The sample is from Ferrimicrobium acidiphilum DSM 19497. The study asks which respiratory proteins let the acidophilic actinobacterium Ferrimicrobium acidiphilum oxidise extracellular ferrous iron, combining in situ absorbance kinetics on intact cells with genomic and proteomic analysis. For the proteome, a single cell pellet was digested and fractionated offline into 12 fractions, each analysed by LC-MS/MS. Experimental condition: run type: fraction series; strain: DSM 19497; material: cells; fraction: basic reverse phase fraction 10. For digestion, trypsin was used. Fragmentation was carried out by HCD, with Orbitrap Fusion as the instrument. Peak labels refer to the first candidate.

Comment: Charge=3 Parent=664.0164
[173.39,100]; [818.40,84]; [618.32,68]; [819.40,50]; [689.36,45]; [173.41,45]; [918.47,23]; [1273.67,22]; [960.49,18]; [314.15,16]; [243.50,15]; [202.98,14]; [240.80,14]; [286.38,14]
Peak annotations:
- y6, 618.32
- y7 +A, 689.36
- y8 +E, 818.40
- b9, 960.49
Call: DTSSITLLELVEAGEGSLR
Confidence: 60%
Neutral mass: 1989.027 Da